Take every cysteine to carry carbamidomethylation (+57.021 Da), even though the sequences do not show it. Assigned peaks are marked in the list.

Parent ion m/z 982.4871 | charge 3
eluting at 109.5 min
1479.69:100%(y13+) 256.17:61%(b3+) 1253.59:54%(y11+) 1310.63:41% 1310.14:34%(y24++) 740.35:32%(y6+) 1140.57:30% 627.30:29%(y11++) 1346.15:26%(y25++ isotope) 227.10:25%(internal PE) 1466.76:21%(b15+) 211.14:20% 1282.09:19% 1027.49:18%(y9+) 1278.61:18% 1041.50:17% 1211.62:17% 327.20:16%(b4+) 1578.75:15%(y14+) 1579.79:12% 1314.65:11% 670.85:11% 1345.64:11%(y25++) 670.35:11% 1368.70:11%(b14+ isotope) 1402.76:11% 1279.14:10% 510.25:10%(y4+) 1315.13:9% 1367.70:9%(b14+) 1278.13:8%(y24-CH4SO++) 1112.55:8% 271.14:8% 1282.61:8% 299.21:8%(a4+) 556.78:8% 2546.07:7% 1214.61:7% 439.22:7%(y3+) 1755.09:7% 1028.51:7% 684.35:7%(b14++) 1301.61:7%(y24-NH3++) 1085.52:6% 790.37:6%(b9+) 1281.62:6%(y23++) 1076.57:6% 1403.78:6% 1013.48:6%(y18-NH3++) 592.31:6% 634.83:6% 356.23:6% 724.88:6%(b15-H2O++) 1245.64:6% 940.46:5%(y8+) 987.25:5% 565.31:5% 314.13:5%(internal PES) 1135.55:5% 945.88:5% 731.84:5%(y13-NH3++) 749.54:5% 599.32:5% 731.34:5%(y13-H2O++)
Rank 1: AALAGGTTM[Oxidation]IIDHVVPEPESSLTEAYEK (confidence 90%)
Modifications: oxidation on M9; Chemical formula: C128H205N31O46S; Theoretical neutral mass: 2944.4376 Da; Precursor error: +0.6 ppm; Matched intensity: 60%; Bonds covered: 12 of 27; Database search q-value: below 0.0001; Protein: Dihydropyrimidinase-related protein 3 (Dpysl3, Q62188); Precursor neutral mass: 2944.439 Da; Order not fixed by the main ion series: A1-L3, G6-M9, I10-V14, P16-E17, P18-E19, S21-L22, T23-E24, Y26-K28

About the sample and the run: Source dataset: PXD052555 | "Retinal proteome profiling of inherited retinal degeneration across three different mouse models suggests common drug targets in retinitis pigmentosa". The biological material was derived from Mus musculus. Recorded for this sample: material: retina; genotype: Pde6b rd10 homozygous; health: retinitis pigmentosa model; time: postnatal day 38; setting: dark rearing to postnatal day 28, then cyclic light rearing for 9 days; sex: male. Digestion: trypsin. For these measurements the instrument was Q Exactive and fragmentation was done by HCD.